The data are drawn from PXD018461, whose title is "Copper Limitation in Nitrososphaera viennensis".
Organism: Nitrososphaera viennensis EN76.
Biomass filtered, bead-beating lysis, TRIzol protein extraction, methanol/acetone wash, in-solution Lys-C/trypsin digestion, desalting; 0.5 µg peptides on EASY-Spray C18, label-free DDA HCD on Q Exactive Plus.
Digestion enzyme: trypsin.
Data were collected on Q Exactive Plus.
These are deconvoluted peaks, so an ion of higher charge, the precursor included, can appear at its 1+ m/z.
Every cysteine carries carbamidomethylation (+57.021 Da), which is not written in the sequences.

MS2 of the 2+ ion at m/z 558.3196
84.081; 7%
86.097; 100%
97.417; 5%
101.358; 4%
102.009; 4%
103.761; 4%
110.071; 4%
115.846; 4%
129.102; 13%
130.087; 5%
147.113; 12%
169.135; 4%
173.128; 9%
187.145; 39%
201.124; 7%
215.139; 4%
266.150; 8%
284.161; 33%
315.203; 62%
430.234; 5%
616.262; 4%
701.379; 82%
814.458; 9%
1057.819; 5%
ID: LSTIGTLDPAK
Confidence: 0.99
Elemental formula: C49H86N12O17; Monoisotopic mass: 1114.6234 Da; Matched intensity: 90%; Bond coverage: 6 of 10; Protein match: Putative ferritin, Dps family protein (dps2, A0A060HLA0); Order taken from the database: L1-S2, G5-L7, P9-A10
Peak annotations:
84.081; 7% imm. K-NH3
86.097; 100% imm. L/I
97.417; 5% unassigned
101.358; 4% unassigned
102.009; 4% unassigned
103.761; 4% unassigned
110.071; 4% unassigned
115.846; 4% unassigned
129.102; 13% y1-H2O
130.087; 5% y1-NH3
147.113; 12% y1
169.135; 4% unassigned
173.128; 9% a2
187.145; 39% int(TI-CO)
201.124; 7% b2
215.139; 4% int(TI)
266.150; 8% unassigned
284.161; 33% b3-H2O
315.203; 62% y3
430.234; 5% y4
616.262; 4% unassigned
701.379; 82% y7
814.458; 9% y8
1057.819; 5% unassigned